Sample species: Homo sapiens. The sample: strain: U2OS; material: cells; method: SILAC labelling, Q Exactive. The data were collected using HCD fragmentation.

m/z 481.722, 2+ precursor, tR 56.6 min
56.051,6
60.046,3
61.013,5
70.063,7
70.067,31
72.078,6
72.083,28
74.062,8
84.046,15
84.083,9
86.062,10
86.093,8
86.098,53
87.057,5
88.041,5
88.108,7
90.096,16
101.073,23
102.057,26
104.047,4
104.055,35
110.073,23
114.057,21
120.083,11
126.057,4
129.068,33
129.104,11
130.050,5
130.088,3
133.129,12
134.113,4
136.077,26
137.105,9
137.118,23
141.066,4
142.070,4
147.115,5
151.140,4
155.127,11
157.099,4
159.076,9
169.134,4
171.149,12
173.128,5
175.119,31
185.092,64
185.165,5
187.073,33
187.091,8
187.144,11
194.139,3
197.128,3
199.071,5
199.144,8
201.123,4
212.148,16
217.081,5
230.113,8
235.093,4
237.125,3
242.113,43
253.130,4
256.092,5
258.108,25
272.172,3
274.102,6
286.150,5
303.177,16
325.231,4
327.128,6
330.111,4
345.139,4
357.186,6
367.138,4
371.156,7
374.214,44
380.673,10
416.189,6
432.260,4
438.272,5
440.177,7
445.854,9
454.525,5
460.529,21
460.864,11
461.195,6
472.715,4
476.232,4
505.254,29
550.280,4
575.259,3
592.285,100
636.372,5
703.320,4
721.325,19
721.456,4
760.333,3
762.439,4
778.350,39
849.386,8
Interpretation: [+42.0106]-AAGESMAQR
Probability correct: 99%
Modifications: acetylation on the N-terminus
Bond coverage: 8 of 8
Source protein: Oligoribonuclease, mitochondrial (REXO2, Q9Y3B8)
Location: 34-42
Protein's organism: Homo sapiens
Residues the ladder does not order: none
What each peak is:
  104.055 M immonium
  114.057 b1
  157.099 a2
  175.119 y1
  185.092 b2
  199.071 int ES-H2O
  217.081 int ES
  242.113 b3
  253.130 y4^2
  256.092 int GES-H2O
  258.108 int AGE
  274.102 int GES
  286.150 y2-NH3
  303.177 y2
  345.139 int AGES
  357.186 y3-NH3
  371.156 b4
  374.214 y3
  380.673 y7-H2O^2
  416.189 y8-H2O^2
  440.177 b5-H2O
  472.715 precursor-H2O^2
  505.254 y4
  575.259 y5-NH3
  592.285 y5
  703.320 y6-H2O
  721.325 y6
  760.333 y7-H2O
  778.350 y7
  849.386 y8